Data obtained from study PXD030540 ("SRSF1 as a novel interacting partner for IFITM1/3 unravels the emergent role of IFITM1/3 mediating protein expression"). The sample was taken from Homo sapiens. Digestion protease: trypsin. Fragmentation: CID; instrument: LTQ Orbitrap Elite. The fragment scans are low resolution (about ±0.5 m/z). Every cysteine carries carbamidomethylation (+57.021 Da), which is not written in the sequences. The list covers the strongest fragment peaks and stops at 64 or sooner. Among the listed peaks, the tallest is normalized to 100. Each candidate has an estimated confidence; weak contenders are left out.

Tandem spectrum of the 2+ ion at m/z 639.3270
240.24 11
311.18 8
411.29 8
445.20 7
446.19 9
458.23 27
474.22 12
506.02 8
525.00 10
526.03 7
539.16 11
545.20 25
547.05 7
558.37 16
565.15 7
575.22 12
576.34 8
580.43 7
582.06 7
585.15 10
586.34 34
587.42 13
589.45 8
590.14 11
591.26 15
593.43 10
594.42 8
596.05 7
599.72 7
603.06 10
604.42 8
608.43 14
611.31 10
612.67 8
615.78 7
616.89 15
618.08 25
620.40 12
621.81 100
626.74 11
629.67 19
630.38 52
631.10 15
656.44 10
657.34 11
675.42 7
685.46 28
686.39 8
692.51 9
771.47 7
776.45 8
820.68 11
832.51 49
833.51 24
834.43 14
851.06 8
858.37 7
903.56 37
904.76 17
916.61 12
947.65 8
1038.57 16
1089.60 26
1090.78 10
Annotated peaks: 240.24 (y2 +SK(+6)), 311.18 (y3 +A), 458.23 (y4 +F), 586.34 (y5 +Q), 685.46 (y6 +V), 832.51 (y7 +F), 903.56 (y8 +A), 1089.60 (y10 +GE), 596.05 (y11++ +T), 446.19 (b5), 593.43 (b6 +F), 1038.57 (b10), 575.22 (b6-H2O), 630.38 (prec-H2O++), 587.42 (y5 13C), 686.39 (y6 13C), 833.51 (y7 13C), 904.76 (y8 13C), 1090.78 (y10 13C)
Suggested sequence: STGEAFVQFASK(+6) - very high, 99%
Formula: C51[13C]6H86N14O19 | Precursor error: -0.0 ppm | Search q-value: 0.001 | From protein: Heterogeneous nuclear ribonucleoprotein H3 (HNRNPH3, P31942) | Location: 56-67 | Measured neutral mass: 1276.639 Da | Stretches of unproven order: G3-E4, S11-K12